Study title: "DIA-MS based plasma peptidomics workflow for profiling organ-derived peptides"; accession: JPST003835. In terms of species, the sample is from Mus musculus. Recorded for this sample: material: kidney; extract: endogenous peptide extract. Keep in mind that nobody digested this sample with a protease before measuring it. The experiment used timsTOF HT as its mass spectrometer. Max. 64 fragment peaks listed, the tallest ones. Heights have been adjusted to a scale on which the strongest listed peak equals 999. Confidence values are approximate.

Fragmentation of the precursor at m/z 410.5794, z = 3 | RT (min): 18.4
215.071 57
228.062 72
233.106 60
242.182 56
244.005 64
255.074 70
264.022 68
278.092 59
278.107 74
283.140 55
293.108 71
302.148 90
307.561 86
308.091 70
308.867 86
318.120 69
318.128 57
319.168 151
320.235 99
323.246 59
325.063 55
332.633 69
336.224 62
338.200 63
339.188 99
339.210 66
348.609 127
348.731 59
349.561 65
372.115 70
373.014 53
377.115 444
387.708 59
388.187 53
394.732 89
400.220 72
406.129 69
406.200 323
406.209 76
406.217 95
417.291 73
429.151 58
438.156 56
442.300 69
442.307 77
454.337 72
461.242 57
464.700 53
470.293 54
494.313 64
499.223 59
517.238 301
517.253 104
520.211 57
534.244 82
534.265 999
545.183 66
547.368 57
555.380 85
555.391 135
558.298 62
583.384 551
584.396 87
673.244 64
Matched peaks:
* 302.15 = y3-NH3
* 319.17 = y3
* 323.25 = b3-H2O
* 348.73 = b6++
* 388.19 = y4-H2O
* 406.21 = y4
* 442.30 = a4
* 470.29 = b4
* 517.24 = y5-NH3
* 534.27 = y5
* 583.38 = b5
Candidates, best first:
- KVLELIQSSGR (0.99)
Mods: none
Calculated mass: 1228.7139 Da
Precursor error: +2.0 ppm
Intensity explained: 36%
Bonds covered: 5 of 10
Protein match: UMP-CMP kinase 2, mitochondrial (Cmpk2, Q3U5Q7)
Organism: Mus musculus
Stretches of unproven order: K1-E4, S9-R11